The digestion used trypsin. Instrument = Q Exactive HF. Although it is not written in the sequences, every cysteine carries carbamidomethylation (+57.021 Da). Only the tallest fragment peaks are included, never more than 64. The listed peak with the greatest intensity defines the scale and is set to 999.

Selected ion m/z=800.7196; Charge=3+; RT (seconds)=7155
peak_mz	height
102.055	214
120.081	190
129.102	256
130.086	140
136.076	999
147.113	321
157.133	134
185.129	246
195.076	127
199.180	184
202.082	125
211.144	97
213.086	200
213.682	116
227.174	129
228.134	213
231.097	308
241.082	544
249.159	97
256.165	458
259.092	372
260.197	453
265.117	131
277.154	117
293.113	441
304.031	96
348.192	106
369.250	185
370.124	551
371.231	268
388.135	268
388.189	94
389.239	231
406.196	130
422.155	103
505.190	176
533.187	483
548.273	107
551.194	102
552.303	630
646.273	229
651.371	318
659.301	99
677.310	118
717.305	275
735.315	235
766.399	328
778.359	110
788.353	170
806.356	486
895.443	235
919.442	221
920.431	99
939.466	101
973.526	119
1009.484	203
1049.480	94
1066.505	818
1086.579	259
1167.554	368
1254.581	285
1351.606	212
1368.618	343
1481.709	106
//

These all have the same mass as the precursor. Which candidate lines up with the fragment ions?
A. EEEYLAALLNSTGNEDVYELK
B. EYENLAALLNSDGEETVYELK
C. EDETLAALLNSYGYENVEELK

EEEYLAALLNSTGNEDVYELK, labeled A.

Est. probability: 99%
Marked peaks:
136.076 → Imm-Y
1066.505 → y(9)
552.303 → y(4)
370.124 → b(3)-18
241.082 → b(2)-18
806.356 → b(7)
533.187 → b(4)-18
256.165 → int(LAA)
260.197 → y(2)
293.113 → int(EY)
259.092 → b(2)
1167.554 → y(10)
1368.618 → y(12)
766.399 → y(6)
147.113 → y(1)
651.371 → y(5)
231.097 → a(2)
1254.581 → y(11)
717.305 → b(6)-18
371.231 → y(3)-18
388.135 → b(3)
129.102 → y(1)-18
185.129 → int(LA)
735.315 → b(6)
895.443 → y(7)
389.239 → y(3)
646.273 → b(5)-18
919.442 → b(8)
102.055 → a(1)
228.134 → int(LN)
1351.606 → y(12)-17
1009.484 → y(8)
369.250 → int(LAAL)
199.180 → int(LL-28)
788.353 → b(7)-18
130.086 → y(1)-17
157.133 → int(LA-28)
265.117 → int(EY-28)
406.196 → int(EYL)
227.174 → int(LL)
202.082 → int(NS)
277.154 → int(YL)
778.359 → a(7)
1481.709 → y(13)
348.192 → int(YLA)
422.155 → int(EEY)
551.194 → b(4)
249.159 → int(YL-28)
388.189 → int(EYL-18)
1049.480 → y(9)-17